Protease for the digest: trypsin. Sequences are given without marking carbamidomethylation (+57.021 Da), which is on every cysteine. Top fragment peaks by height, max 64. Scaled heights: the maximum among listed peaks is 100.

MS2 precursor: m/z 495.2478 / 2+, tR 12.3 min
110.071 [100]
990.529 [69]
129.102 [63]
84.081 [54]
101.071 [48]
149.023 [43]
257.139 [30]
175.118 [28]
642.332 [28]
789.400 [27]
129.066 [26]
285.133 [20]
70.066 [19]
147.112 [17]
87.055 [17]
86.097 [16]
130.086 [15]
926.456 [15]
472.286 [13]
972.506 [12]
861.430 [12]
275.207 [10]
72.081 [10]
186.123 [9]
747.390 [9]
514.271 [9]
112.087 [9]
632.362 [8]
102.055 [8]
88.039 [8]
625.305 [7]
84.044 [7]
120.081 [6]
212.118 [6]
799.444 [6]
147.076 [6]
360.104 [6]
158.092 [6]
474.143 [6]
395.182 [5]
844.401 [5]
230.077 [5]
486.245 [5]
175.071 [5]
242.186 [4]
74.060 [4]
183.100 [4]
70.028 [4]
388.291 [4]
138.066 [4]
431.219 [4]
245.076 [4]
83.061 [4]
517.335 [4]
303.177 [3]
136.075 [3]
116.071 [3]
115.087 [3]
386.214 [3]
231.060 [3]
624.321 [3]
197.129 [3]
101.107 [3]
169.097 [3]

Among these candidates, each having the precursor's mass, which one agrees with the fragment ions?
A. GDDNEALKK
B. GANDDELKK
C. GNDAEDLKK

The answer is B. In terms of matched b and y ions, the counts are 3 for A, 9 for B and 4 for C.

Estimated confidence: 0.99
Matched peaks: E-H2O immonium = 84.044; K-NH3 immonium = 84.081; L/I immonium = 86.097; N immonium = 87.055; D immonium = 88.039; a2 = 101.071; K immonium = 101.107; E immonium = 102.055; b2 = 129.066; y1-H2O = 129.102; y1-NH3 = 130.086; y1 = 147.112; y2 = 275.207; internal-DDE = 360.104; y3 = 388.291; y7++ = 431.219; internal-NDDE = 474.143; p-H2O++ = 486.245; y4 = 517.335; y5 = 632.362; y6 = 747.390; y7-NH3 = 844.401; y7 = 861.430